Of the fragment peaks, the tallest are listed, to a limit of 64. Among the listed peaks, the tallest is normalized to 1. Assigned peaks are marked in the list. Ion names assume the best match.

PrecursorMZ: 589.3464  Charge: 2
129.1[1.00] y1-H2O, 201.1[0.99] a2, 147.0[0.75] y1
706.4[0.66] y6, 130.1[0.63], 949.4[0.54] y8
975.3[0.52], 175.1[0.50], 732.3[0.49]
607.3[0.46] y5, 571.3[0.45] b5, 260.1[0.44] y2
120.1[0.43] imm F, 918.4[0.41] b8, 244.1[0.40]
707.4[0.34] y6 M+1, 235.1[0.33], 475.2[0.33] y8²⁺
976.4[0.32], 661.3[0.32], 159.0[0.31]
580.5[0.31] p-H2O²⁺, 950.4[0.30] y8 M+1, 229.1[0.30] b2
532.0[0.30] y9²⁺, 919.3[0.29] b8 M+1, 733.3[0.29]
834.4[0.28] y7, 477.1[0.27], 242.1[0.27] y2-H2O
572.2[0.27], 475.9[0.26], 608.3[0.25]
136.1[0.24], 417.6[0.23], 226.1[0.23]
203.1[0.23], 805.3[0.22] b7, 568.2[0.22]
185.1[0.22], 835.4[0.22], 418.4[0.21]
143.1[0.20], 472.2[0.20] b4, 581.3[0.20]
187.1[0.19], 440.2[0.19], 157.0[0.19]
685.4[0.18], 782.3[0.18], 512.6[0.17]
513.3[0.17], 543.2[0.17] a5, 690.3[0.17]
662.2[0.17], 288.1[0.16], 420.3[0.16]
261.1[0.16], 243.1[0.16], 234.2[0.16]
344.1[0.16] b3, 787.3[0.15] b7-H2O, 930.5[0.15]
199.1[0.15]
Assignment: DLDKVSFLLK, probability 99%
Formula: C55H92N12O16 | Matched intensity: 49% | Bonds covered: 8 of 9 | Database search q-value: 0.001 | Measured neutral mass: 1176.678 Da | Order taken from the database: S6-F7

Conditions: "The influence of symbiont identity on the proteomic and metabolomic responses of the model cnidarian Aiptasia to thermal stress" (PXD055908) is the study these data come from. Sample origin: Exaiptasia diaphana. Peptides were produced with trypsin as the protease. The peptide ions were fragmented by HCD; the mass spectrometer was Orbitrap Fusion Lumos. Fragment masses are of low resolution, good to about 0.5 m/z.